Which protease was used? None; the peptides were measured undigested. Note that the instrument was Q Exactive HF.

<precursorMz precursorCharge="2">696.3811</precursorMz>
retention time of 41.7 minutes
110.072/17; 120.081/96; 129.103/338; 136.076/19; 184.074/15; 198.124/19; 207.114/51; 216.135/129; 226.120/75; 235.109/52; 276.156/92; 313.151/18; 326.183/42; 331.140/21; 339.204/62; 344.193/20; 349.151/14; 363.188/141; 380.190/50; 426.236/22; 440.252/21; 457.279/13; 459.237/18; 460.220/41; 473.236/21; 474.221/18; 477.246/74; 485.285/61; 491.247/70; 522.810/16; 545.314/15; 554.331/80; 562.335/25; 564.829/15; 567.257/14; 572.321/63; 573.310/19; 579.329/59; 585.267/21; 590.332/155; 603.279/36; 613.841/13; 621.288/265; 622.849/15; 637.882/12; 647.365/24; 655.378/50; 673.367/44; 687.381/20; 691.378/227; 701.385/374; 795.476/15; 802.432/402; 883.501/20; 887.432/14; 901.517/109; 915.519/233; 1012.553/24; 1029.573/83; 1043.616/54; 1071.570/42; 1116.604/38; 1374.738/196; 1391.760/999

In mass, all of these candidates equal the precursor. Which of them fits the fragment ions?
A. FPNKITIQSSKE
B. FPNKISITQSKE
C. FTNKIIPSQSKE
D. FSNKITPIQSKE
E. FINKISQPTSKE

D, that is, FSNKITPIQSKE. Matching the b and y ions to the spectrum gives 6 for A, 9 for B, 8 for C, 17 for D and 5 for E.

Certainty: secure
Assigned peaks:
1391.760,precursor
802.432,y7
701.385,y6
915.519,y8
691.378,b6
590.332,b5
363.188,y3
216.135,int SK
901.517,b8
120.081,immonium F
276.156,y2
1029.573,b9
554.331,int PIQSK
477.246,b4
491.247,y4
572.321,b5-H2O
339.204,int PIQ
579.329,y10²⁺
1043.616,y9
235.109,b2
207.114,a2
673.367,b6-H2O
326.183,int QSK-H2O
460.220,b4-NH3
1116.604,b10
562.335,a5
1012.553,b9-NH3
426.236,int PIQS
440.252,int TPIQ
331.140,b3-H2O
473.236,y4-H2O
883.501,b8-H2O
344.193,int QSK
687.381,precursor-H2O²⁺
198.124,int SK-H2O
573.310,b5-NH3
459.237,b4-H2O
474.221,y4-NH3
622.849,b11²⁺
349.151,b3
457.279,int NKIT